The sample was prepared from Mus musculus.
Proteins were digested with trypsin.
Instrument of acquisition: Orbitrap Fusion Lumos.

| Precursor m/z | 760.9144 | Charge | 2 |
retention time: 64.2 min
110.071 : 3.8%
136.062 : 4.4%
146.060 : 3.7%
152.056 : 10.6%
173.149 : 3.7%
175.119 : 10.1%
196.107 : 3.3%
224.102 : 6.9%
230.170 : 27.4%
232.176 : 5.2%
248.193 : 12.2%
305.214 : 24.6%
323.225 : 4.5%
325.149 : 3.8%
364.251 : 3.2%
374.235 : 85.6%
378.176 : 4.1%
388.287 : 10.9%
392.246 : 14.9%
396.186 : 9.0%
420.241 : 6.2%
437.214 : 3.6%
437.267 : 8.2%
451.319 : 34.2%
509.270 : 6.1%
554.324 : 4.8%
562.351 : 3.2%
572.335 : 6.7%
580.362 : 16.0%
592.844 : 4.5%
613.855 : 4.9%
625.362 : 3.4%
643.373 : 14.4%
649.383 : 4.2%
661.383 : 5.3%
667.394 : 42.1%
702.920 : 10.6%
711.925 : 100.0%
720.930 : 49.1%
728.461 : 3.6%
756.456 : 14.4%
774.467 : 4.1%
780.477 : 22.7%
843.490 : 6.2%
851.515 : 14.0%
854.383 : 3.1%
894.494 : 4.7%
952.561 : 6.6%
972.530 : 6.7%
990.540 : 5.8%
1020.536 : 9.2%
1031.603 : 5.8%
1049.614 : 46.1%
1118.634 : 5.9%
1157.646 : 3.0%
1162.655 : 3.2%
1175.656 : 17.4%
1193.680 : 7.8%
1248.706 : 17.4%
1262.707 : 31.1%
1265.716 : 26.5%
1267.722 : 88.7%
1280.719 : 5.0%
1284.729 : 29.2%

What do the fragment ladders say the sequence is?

Charge 2+ and m/z 760.9144 put the neutral mass of the precursor at 1519.814 Da.

With water plus a proton (19.018) as the starting point, the y ladder from the C-terminus reads:
y1 451.319: +432.301 = K(+304.21)
y2 580.362: +129.043 = E
y3 667.394: +87.032 = S
y4 780.477: +113.083 = L/I
y5 851.515: +71.038 = A
y6 952.561: +101.046 = T
y7 1049.614: +97.053 = P
Remaining mass between the last y ion and MH+: 471.21 = S(+79.97) with the terminal +304.21

The peptide matched here is (+304.21)-S(+79.97)PTALSEK(+304.21); its mass is calculated as 1519.814 Da. The ladders do not distinguish L from I.

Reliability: 0.99
Explained peaks:
ion	m/z
cleaved tag	305.214
y_1	451.319
y_2-H2O	562.351
b_3-H3PO4	572.335
y_2	580.362
b_4-H3PO4	643.373
y_3-H2O	649.383
y_3	667.394
parent-H3PO4^2	711.925
b_5-H3PO4	756.456
y_4	780.477
b_6-H3PO4	843.490
y_5	851.515
y_6	952.561
b_7-H3PO4	972.530
y_7-H2O	1031.603
y_7	1049.614